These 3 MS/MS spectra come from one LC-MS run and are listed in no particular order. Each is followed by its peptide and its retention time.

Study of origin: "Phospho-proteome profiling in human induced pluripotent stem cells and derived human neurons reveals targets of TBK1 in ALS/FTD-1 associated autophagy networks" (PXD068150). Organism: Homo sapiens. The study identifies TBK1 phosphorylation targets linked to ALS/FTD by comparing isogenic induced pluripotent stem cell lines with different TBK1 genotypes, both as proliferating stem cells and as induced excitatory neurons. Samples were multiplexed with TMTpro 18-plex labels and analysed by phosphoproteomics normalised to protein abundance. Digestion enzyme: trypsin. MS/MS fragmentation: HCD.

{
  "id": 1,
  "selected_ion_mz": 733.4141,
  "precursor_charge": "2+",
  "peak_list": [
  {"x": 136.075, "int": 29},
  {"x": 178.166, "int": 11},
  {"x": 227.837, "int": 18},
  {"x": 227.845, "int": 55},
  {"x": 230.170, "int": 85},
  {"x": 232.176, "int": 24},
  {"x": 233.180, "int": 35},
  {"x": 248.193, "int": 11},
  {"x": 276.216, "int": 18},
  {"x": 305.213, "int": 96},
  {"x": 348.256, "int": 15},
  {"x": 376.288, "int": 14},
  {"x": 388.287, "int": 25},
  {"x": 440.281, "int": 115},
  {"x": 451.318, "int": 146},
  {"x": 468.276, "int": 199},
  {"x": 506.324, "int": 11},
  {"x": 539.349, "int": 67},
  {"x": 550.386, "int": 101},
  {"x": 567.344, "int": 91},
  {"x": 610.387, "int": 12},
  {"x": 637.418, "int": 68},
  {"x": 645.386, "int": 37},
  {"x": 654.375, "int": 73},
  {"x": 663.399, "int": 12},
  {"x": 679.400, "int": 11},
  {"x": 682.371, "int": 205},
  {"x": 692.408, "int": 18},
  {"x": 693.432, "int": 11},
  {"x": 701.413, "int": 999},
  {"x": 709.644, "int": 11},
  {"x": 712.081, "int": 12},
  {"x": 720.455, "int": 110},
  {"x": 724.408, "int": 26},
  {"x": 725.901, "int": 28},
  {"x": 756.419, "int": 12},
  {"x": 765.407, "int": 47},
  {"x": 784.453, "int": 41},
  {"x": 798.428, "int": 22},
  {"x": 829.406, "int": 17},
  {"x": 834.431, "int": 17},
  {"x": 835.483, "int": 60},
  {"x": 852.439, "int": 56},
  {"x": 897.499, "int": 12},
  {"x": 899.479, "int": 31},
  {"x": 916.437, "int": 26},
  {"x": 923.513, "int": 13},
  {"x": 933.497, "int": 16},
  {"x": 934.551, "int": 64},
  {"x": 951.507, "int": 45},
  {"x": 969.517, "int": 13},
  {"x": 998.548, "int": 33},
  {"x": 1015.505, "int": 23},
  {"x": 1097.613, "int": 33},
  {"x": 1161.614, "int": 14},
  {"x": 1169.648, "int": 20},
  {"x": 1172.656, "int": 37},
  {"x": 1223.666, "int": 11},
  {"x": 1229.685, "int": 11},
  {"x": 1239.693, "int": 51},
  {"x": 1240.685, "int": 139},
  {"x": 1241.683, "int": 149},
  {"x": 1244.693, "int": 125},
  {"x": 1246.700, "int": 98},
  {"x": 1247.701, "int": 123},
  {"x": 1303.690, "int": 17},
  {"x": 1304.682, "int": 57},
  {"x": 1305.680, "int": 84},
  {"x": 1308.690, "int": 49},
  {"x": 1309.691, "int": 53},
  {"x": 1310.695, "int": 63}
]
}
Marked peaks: immonium Y = 136.075, cleaved tag = 305.213, a1 = 440.281, y1 = 451.318, b1 = 468.276, a2 = 539.349, y2 = 550.386, b2 = 567.344, y3 = 637.418, a3 = 654.375, b3 = 682.371, precursor-CH4SO++ = 701.413, y4-CH4SO = 720.455, precursor-H2O++ = 724.408, b4-CH4SO = 765.407, y4 = 784.453, b4 = 829.406, y5-CH4SO = 835.483, b5-CH4SO = 852.439, y5 = 899.479, b5 = 916.437, y6-CH4SO = 934.551, b6-CH4SO = 951.507, y6 = 998.548, b6 = 1015.505
Proposed peptides:
* (tmtpro)-YVDM(ox)SVK(tmtpro) (confidence 0.99)
RT: 115.0 min

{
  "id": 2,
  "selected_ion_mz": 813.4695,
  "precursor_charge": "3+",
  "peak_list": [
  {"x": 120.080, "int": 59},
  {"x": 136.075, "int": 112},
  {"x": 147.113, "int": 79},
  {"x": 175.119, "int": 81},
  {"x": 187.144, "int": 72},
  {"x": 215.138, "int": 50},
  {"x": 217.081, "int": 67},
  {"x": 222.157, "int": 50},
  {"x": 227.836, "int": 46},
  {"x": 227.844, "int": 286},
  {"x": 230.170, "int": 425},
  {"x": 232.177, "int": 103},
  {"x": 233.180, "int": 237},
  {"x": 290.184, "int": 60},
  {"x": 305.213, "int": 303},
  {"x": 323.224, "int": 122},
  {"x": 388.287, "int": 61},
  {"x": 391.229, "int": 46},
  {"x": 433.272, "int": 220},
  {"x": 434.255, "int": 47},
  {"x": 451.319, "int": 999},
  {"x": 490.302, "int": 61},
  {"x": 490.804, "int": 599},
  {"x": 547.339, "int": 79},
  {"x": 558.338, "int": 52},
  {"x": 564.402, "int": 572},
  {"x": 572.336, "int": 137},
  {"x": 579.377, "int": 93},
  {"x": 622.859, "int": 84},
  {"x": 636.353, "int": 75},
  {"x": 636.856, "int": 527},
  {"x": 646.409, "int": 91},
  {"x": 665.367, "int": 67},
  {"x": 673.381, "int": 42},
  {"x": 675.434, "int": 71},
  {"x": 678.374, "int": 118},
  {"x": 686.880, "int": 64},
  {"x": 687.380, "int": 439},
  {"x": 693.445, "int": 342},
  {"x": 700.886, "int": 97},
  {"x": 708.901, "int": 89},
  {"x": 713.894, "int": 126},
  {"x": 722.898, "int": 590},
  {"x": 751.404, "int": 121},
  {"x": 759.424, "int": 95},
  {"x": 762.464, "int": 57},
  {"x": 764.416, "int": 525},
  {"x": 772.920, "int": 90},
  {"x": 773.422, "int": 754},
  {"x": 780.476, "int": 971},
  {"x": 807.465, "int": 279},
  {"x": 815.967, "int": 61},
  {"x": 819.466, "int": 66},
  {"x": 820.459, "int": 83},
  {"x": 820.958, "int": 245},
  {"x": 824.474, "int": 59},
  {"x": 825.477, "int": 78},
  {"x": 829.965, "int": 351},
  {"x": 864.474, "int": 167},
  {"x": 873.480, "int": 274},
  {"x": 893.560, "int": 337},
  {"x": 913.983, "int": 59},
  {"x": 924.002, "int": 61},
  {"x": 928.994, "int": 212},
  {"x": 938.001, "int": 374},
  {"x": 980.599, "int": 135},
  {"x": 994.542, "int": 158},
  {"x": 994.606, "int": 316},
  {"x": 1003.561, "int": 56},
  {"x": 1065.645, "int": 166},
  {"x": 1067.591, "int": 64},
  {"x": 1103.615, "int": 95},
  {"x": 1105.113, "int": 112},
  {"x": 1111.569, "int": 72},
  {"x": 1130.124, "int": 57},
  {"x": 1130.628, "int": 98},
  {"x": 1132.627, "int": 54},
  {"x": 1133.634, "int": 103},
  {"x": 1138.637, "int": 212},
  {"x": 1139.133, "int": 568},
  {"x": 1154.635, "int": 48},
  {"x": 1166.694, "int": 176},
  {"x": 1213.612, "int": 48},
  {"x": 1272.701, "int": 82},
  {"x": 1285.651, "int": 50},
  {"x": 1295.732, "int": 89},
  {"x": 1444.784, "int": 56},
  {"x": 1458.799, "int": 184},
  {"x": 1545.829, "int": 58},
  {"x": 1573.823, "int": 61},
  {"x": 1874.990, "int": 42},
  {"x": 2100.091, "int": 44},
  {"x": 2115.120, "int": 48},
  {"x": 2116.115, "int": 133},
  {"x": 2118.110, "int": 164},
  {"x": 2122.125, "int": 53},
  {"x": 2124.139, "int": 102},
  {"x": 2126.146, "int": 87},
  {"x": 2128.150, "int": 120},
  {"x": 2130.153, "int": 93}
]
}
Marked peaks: immonium Y = 136.075, int(TL-CO) = 187.144, int(TL) = 215.138, int(SE) = 217.081, cleaved tag = 305.213, b1 = 433.272, y1 = 451.319, b3++ = 490.804, y2 = 564.402, b4++ = 572.336, b5++ = 636.856, y3-H2O = 675.434, b6-H2O++ = 678.374, b6++ = 687.380, y3 = 693.445, b7-H2O++ = 713.894, b7++ = 722.898, y4-H2O = 762.464, b8-H2O++ = 764.416, b8++ = 773.422, y4 = 780.476, precursor-H2O+++ = 807.465, b9-H2O++ = 820.958, b9++ = 829.965, b10-H2O++ = 864.474, b10++ = 873.480, y5 = 893.560, b11-H2O++ = 928.994, b11++ = 938.001, b3 = 980.599, b12++ = 994.542, y6 = 994.606, y12++ = 1003.561, y7 = 1065.645, y8 = 1166.694, b5 = 1272.701, y9 = 1295.732, b7 = 1444.784, y10 = 1458.799, b8 = 1545.829, y11 = 1573.823, b11 = 1874.990
Proposed peptides:
* (tmtpro)-QK(tmtpro)DYETATLSEIK(tmtpro) (confidence 0.99)
RT: 138.8 min

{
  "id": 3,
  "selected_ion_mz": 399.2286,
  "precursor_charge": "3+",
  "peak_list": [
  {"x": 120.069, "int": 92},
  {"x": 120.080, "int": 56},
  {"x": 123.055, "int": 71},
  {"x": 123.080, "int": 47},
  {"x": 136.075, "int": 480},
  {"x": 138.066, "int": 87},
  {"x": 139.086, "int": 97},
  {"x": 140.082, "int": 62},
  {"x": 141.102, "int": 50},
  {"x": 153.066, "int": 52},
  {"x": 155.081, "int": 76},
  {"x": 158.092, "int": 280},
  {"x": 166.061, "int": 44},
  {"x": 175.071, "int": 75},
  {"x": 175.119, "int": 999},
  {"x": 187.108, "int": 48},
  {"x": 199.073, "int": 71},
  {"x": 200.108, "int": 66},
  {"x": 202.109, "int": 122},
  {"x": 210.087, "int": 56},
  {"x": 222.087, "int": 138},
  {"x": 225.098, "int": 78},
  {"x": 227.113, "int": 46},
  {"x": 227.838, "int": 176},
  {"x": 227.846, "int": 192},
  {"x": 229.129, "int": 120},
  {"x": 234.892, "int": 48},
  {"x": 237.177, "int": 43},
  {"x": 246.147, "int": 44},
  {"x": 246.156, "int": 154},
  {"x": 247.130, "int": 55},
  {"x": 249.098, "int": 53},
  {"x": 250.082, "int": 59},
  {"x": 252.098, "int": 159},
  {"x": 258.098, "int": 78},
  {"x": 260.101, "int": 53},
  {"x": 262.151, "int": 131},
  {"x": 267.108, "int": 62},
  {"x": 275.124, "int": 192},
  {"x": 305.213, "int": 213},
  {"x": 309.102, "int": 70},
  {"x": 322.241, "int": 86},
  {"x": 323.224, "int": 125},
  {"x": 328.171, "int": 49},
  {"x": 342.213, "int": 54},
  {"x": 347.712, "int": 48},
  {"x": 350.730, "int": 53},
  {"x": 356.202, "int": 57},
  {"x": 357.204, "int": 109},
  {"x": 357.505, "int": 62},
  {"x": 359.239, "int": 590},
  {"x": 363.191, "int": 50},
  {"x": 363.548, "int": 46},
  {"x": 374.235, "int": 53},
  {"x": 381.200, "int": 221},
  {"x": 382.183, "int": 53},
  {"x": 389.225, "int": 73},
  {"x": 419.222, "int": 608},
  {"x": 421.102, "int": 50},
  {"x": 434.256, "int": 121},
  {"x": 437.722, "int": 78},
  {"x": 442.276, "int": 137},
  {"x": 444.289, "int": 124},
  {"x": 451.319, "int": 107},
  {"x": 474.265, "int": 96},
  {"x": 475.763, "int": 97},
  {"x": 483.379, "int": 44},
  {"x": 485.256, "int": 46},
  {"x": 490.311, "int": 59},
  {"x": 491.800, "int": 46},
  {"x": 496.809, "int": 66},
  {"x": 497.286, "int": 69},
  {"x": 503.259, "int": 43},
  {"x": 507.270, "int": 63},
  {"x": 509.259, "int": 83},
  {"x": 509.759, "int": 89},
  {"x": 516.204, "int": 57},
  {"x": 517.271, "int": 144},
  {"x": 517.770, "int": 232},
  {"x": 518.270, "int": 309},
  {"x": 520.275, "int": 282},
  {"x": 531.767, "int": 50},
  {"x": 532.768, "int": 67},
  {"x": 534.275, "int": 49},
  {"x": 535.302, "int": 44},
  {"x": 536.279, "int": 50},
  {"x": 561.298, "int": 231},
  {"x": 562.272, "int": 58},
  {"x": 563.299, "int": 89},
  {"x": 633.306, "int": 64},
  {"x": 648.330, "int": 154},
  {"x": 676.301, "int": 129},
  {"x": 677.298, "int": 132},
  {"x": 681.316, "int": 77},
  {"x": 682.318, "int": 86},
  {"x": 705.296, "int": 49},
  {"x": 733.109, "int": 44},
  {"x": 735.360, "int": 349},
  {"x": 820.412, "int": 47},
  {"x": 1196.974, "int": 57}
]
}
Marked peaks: y1-NH3 = 158.092, y1 = 175.119, y2-NH3 = 229.129, y2 = 246.156, cleaved tag = 305.213, y3-NH3 = 342.213, y3 = 359.239, b5++ = 419.222, y4 = 474.265, b6++ = 475.763, y5 = 561.298, y6 = 648.330, y7 = 735.360, b5-NH3 = 820.412
Proposed peptides:
* (tmtpro)-RSSSDIAR (confidence 0.99)
RT: 59.0 min